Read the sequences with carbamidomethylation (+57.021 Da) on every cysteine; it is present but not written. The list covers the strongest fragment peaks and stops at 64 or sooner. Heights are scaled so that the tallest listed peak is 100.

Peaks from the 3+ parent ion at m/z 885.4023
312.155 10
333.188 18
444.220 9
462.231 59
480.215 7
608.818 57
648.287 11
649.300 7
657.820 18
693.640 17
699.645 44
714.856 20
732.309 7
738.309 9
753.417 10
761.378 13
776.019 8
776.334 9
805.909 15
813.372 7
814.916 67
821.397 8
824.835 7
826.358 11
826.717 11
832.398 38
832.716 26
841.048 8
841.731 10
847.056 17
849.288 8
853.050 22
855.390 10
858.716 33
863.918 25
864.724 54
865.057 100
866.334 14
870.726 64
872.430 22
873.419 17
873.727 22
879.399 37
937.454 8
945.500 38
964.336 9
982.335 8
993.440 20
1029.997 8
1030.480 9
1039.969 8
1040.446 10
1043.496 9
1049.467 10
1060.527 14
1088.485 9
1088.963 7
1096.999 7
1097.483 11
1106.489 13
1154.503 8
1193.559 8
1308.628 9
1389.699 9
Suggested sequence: DTILDWEDSLPDRDLALADEASR, carrying a calcium ion in place of two protons (+37.947 Da) at an undetermined site
Certainty: very likely, 90%
Source protein: NAD-dependent protein deacylase sirtuin-6 (SIRT6, Q8N6T7)
Organism: Homo sapiens
Precursor neutral mass: 2653.185 Da
Fragment assignments: 333.188: y3 +ASR, 462.231: y4 +E, 648.287: y6 +AD, 761.378: y7 +L, 945.500: y9 +LA, 1060.527: y10 +D, 608.818: y11++ +R, 714.856: y13++ +PD, 814.916: y15++ +SL, 872.430: y16++ +D, 1029.997: y18++ +WE, 1106.489: y19++ +D[+37.9469], 813.372: y21+++ +IL, 847.056: y22+++ +T, 1096.999: b19++, 444.220: y4-H2O, 1043.496: y10-NH3, 657.820: y12-NH3++, 805.909: y15-H2O++, 863.918: y16-NH3++, 1097.483: y19-H2O++, 1154.503: y20-NH3++, 312.155: b3-H2O, 1088.485: b19-NH3++, 879.399: parent-H2O+++

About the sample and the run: The sample was sourced from Homo sapiens. Experimental condition: strain: HEK293T; material: cells; treatment: paclitaxel (mitotic arrest); time: mitosis; medium: DMEM with 10% fetal bovine serum; extract: anti-FLAG immunoprecipitation, in-gel digest. The digestion used trypsin. Mass spectrometer Q Exactive HF, fragmentation HCD.